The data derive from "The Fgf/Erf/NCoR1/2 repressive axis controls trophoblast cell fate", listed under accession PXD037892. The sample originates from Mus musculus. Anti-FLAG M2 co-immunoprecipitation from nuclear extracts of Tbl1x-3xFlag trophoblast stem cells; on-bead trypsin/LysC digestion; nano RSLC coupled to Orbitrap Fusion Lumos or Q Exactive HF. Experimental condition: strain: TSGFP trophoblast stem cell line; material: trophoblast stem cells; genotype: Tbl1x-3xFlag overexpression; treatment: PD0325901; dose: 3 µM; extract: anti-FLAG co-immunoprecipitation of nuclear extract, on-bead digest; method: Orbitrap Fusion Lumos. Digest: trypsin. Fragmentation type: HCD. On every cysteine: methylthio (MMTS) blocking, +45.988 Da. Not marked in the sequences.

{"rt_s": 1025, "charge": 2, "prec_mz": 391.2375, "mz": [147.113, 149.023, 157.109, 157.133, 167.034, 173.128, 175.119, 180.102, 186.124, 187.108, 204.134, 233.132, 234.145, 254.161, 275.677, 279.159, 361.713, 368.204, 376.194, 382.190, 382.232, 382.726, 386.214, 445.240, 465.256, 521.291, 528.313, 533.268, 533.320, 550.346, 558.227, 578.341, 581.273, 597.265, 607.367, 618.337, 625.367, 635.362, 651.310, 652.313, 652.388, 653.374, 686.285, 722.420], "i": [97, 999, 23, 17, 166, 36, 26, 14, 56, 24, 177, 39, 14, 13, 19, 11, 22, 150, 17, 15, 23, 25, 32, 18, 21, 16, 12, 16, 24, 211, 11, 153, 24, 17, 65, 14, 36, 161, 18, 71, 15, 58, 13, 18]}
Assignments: 147.113 -> y1 +K, 204.134 -> y2 +G, 368.204 -> b4, 465.256 -> b5 +P, 233.132 -> b5++, 578.341 -> b6 +L, 635.362 -> b7 +G, 186.124 -> y2-H2O, 187.108 -> y2-NH3, 618.337 -> b7-NH3, 550.346 -> a6, 607.367 -> a7, 382.232 -> p-H2O++, 382.726 -> p-NH3++
Sequences that fit:
#1 GRPGPLGK, probability 0.80
#2 RGPGPLGK, probability 0.15